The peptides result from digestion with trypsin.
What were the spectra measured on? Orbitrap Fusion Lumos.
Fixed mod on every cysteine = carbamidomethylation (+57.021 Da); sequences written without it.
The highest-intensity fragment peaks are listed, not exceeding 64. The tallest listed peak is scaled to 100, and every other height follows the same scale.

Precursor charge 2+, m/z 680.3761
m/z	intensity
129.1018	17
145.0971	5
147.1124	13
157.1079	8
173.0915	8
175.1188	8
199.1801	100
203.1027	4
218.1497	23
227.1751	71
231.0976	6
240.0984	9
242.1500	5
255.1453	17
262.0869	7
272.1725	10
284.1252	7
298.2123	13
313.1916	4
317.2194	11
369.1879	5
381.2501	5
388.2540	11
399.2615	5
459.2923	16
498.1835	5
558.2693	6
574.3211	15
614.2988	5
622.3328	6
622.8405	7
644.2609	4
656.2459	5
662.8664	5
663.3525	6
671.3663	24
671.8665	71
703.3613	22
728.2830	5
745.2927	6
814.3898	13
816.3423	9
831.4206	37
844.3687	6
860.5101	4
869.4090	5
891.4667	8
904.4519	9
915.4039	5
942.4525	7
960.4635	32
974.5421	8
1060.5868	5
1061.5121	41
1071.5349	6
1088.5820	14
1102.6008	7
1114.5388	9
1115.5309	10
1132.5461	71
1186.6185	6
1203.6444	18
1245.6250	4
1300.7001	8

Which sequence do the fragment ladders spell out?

The precursor ion at m/z 680.3761 carries charge 2+, so its neutral mass is 1358.738 Da.

y series (read from the C-terminus; start 19.018, water plus a proton):
y1 175.1188: +156.1010 = R
y2 272.1725: +97.0537 = P
y 904.4519: +632.2794 = residues left unassigned
y 1102.6008: +198.1489 = a gap consistent with V + V
y 1203.6444: +101.0436 = T
From the last y ion to the intact peptide (MH+): 156.10 = R

Starting from a proton (1.007), the b series reads from the N-terminus:
b 860.5101: +859.5028 = residues left unassigned
b 974.5421: +114.0320 = N
b 1088.5820: +114.0399 = N
Subtract the last b ion from the whole peptide (MH+, less water): 253.15 = a gap consistent with P + R

Across the two ladders, b 860.5101 to the complement of y 904.4519: 404.21 = residues left unassigned

From these steps alone: RT<198.1489><404.21>NNPR.

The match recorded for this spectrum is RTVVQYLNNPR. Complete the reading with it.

198.1489 Da is VV, whose residues add up to 198.137.
404.21 Da is QYL, whose residues add up to 404.206.
Its calculated mass is 1358.742 Da, and the precursor gives 1358.738.

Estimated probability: 99%
Peak assignments: 157.1079 is y1-H2O | 175.1188 is y1 | 255.1453 is y2-NH3 | 272.1725 is y2 | 369.1879 is y3-NH3 | 671.3663 is p-H2O++ | 671.8665 is p-NH3++ | 860.5101 is b7 | 904.4519 is y7 | 974.5421 is b8 | 1060.5868 is a9 | 1088.5820 is b9 | 1102.6008 is y9 | 1186.6185 is y10-NH3 | 1203.6444 is y10
Likely co-fragmented peptide: LLATEQEDAAVAK [z=2] - 147.1124 is y1 | 218.1497 is y2 | 227.1751 is b2 | 298.2123 is b3 | 317.2194 is y3 | 388.2540 is y4 | 399.2615 is b4 | 459.2923 is y5 | 574.3211 is y6 | 703.3613 is y7 | 831.4206 is y8 | 960.4635 is y9 | 1061.5121 is y10 | 1132.5461 is y11 | 1245.6250 is y12